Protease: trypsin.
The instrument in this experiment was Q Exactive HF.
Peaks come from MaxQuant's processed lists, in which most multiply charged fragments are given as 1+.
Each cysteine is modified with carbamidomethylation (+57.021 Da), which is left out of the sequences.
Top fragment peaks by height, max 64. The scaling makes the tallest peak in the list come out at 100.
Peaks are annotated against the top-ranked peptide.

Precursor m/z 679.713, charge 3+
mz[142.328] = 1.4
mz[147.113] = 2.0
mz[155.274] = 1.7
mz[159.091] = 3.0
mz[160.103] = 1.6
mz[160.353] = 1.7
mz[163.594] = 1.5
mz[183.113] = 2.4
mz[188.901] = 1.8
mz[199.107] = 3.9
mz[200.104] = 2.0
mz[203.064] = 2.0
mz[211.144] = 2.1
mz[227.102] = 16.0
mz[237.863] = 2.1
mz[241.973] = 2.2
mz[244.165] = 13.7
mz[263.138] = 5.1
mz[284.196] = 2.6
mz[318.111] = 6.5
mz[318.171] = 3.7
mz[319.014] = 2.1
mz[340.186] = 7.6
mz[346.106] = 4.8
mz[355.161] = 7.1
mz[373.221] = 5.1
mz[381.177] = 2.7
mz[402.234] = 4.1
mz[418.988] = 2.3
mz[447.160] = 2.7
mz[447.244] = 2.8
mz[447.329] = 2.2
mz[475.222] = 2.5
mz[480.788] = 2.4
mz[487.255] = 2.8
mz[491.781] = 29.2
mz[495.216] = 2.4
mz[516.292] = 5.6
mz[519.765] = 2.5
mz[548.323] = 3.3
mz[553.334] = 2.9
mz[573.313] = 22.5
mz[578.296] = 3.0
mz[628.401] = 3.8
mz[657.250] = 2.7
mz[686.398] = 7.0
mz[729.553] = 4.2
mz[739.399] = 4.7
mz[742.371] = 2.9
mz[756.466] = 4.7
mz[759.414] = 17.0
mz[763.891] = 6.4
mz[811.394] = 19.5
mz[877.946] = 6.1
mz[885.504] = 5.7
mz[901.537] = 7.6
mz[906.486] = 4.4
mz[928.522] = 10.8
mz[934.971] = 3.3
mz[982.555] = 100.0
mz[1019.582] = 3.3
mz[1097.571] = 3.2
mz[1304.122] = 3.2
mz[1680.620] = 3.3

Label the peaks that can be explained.
m/z 147.11: y1+
m/z 199.11: internal PE-CO
m/z 211.14: internal LP
m/z 227.10: internal PE
m/z 244.17: y2+
m/z 284.20: b3+
m/z 340.19: internal LPE
m/z 355.16: internal PEQ
m/z 402.23: y4+
m/z 491.78: y9++
m/z 548.32: y10++
m/z 628.40: y6+
m/z 742.37: b8+
m/z 756.47: y7+
m/z 811.39: b9-H2O+
m/z 885.50: y8+
m/z 982.56: y9+

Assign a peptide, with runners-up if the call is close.
LGLQDGSASLLPEQLLSAPK (0.99)

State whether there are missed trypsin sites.
Zero.

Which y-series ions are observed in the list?
y1, y2, y4, y6, y7, y8, y9 and y10.

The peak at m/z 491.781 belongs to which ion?
m/z 491.781 is due to y9++, that is, the last 9 residues (PEQLLSAPK), charge 2+.